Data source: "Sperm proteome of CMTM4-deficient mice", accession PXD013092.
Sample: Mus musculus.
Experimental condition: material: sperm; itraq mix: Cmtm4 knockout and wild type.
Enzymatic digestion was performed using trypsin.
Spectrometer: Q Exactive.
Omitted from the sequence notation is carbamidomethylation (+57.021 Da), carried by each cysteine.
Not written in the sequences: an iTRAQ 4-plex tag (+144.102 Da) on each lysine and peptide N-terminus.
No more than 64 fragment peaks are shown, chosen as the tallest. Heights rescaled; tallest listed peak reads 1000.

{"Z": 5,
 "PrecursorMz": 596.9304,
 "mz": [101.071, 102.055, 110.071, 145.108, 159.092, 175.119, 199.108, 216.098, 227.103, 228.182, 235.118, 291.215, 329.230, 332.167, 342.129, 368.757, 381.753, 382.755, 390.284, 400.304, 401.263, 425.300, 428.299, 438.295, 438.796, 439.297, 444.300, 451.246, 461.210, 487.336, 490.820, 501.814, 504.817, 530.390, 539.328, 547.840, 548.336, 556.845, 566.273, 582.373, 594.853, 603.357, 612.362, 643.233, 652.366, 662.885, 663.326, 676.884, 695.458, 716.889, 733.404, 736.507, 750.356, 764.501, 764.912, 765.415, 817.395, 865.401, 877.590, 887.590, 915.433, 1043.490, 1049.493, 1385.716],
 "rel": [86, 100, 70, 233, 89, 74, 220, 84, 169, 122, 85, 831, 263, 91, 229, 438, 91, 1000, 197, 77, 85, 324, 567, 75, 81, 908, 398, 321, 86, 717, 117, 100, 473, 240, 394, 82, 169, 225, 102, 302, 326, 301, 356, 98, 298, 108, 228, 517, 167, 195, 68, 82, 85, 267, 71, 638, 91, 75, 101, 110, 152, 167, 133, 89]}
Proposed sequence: IKPHLMSQEVPEDWDKQPVK
Confidence: 0.99
Other contenders: none
Modified residues: only the fixed ones
Chemical formula: C124[13C]12H218N32[15N]4O36S
Mass error: -6.1 ppm
Backbone bonds with an ion: 16 of 19
Protein match: Protein disulfide-isomerase (P4hb, P09103)
Position in protein: 353-372
Order taken from the database: I1-K2, P3-H4, K16-Q17
Fragment annotation: immonium Q (101.071) | immonium E (102.055) | immonium H (110.071) | tag ion (145.108) | immonium W (159.092) | internal-PE-CO (199.108) | internal-SQ (216.098) | internal-PE (227.103) | internal-PH (235.118) | y1 (291.215) | internal-LMS (332.167) | internal-PED (342.129) | b4²⁺ (382.755) | y2 (390.284) | internal-KQ (401.263) | b5²⁺ (439.297) | y5²⁺ (444.300) | y3 (487.336) | y6²⁺ (501.814) | b6²⁺ (504.817) | b2 (530.390) | b7-H2O²⁺ (539.328) | b7²⁺ (548.336) | internal-PHLMS (566.273) | y7²⁺ (594.853) | b8-H2O²⁺ (603.357) | b8²⁺ (612.362) | internal-PEDWD (643.233) | y8²⁺ (652.366) | b9²⁺ (676.884) | y9²⁺ (716.889) | a4 (736.507) | b4 (764.501) | y10²⁺ (765.415) | b5 (877.590) | y5 (887.590) | internal-PEDWDK (915.433)